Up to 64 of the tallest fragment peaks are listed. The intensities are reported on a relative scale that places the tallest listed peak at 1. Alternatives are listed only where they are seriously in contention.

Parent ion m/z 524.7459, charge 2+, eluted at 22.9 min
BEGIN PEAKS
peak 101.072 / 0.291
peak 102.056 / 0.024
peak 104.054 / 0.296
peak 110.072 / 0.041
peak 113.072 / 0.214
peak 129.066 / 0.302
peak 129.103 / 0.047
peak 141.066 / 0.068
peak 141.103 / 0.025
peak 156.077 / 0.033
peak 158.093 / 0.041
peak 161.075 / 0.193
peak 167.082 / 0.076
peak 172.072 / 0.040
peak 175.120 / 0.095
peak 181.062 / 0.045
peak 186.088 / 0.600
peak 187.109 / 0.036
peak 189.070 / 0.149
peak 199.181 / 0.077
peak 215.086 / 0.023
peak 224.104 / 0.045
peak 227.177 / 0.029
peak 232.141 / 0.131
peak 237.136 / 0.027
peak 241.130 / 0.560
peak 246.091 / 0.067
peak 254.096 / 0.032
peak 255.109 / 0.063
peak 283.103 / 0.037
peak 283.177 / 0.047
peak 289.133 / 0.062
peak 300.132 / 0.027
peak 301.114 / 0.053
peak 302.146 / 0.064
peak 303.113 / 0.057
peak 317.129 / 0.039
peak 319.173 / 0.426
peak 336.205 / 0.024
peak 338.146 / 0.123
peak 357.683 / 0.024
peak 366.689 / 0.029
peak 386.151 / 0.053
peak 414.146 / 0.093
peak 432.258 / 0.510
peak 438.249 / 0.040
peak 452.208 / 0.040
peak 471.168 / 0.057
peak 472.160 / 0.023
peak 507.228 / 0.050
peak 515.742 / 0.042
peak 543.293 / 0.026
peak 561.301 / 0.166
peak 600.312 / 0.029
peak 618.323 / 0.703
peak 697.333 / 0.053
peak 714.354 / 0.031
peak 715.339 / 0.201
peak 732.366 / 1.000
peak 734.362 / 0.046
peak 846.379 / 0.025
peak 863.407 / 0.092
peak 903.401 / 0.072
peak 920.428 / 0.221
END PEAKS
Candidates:
#1 GAGMNGEISGR - 99%
Molecular formula: C40H69N15O16S
Precursor mass error: +0.5 ppm
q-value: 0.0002
Measured neutral mass: 1047.477 Da
Order taken from the database: G1-A2
Labelled peaks:
BEGIN PEAKS
peak 101.072 / 0.291 "a2"
peak 102.056 / 0.024 "Imm-E"
peak 104.054 / 0.296 "Imm-M"
peak 110.072 / 0.041 "n/a"
peak 113.072 / 0.214 "n/a"
peak 129.066 / 0.302 "b2"
peak 129.103 / 0.047 "n/a"
peak 141.066 / 0.068 "n/a"
peak 141.103 / 0.025 "n/a"
peak 156.077 / 0.033 "n/a"
peak 158.093 / 0.041 "a3"
peak 161.075 / 0.193 "internal GM-CO"
peak 167.082 / 0.076 "n/a"
peak 172.072 / 0.040 "internal NG"
peak 175.120 / 0.095 "y1"
peak 181.062 / 0.045 "n/a"
peak 186.088 / 0.600 "b3"
peak 187.109 / 0.036 "n/a"
peak 189.070 / 0.149 "internal GM"
peak 199.181 / 0.077 "n/a"
peak 215.086 / 0.023 "n/a"
peak 224.104 / 0.045 "n/a"
peak 227.177 / 0.029 "n/a"
peak 232.141 / 0.131 "y2"
peak 237.136 / 0.027 "n/a"
peak 241.130 / 0.560 "n/a"
peak 246.091 / 0.067 "internal MN"
peak 254.096 / 0.032 "n/a"
peak 255.109 / 0.063 "n/a"
peak 283.103 / 0.037 "internal NGE-H2O"
peak 283.177 / 0.047 "n/a"
peak 289.133 / 0.062 "a4"
peak 300.132 / 0.027 "n/a"
peak 301.114 / 0.053 "internal NGE"
peak 302.146 / 0.064 "y3-NH3"
peak 303.113 / 0.057 "internal GMN"
peak 317.129 / 0.039 "b4"
peak 319.173 / 0.426 "y3"
peak 336.205 / 0.024 "n/a"
peak 338.146 / 0.123 "n/a"
peak 357.683 / 0.024 "y7-H2O++"
peak 366.689 / 0.029 "y7++"
peak 386.151 / 0.053 "n/a"
peak 414.146 / 0.093 "b5-NH3"
peak 432.258 / 0.510 "y4"
peak 438.249 / 0.040 "n/a"
peak 452.208 / 0.040 "y9-NH3++"
peak 471.168 / 0.057 "b6-NH3"
peak 472.160 / 0.023 "n/a"
peak 507.228 / 0.050 "n/a"
peak 515.742 / 0.042 "prec-H2O++"
peak 543.293 / 0.026 "y5-H2O"
peak 561.301 / 0.166 "y5"
peak 600.312 / 0.029 "y6-H2O"
peak 618.323 / 0.703 "y6"
peak 697.333 / 0.053 "n/a"
peak 714.354 / 0.031 "y7-H2O"
peak 715.339 / 0.201 "y7-NH3"
peak 732.366 / 1.000 "y7"
peak 734.362 / 0.046 "n/a"
peak 846.379 / 0.025 "y8-NH3"
peak 863.407 / 0.092 "y8"
peak 903.401 / 0.072 "y9-NH3"
peak 920.428 / 0.221 "y9"
END PEAKS

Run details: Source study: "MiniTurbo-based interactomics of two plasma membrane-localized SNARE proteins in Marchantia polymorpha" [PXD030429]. Sampled organism(s): Marchantia polymorpha. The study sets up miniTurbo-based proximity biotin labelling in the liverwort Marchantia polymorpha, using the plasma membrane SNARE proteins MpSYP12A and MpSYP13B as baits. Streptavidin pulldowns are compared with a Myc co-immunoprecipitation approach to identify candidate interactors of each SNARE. Digestion enzyme: trypsin. For these measurements the instrument was Q Exactive and fragmentation was done by HCD.